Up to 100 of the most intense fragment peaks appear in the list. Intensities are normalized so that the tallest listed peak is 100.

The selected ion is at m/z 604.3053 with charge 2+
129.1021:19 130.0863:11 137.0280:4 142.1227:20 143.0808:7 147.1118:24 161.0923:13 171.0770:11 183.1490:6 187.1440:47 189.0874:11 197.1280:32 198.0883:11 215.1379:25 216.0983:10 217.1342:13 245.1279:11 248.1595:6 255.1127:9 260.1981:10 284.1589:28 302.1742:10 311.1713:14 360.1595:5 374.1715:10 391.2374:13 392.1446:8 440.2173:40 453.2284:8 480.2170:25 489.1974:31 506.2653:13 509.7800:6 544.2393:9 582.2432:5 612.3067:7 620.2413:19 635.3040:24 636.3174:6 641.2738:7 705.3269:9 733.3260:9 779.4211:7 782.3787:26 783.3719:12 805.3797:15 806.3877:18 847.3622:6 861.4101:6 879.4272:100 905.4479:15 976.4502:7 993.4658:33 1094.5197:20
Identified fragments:
- y7, 879.4272
- a2, 187.1440
- y7^2, 440.2173
- y8, 993.4658
- b2-18, 197.1280
- PFED internal, 489.1974
- y6, 782.3787
- b2, 215.1379
- y1, 147.1118
- y5, 635.3040
- y9, 1094.5197
- PFEDM internal, 620.2413
- y1-18, 129.1021
- b3-18, 311.1713
- y4, 506.2653
- PF-28 internal, 217.1342
- y3, 391.2374
- y1-17, 130.0863
- PF internal, 245.1279
- TN-18 internal, 198.0883
- PFE internal, 374.1715
- y2, 260.1981
- TN internal, 216.0983
- PFEDML internal, 733.3260
- FED internal, 392.1446
- y8-17, 976.4502
- y7-18, 861.4101
- DML internal, 360.1595
Likeliest peptide: ITNPFEDMLK - near certain, 99%
Matched intensity: 68%
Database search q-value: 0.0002
Observed mass: 1206.596 Da
Residues whose order the peaks leave open: none

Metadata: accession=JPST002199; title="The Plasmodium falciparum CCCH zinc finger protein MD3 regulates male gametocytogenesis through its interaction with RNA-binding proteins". The sample was digested using trypsin. These are HCD spectra.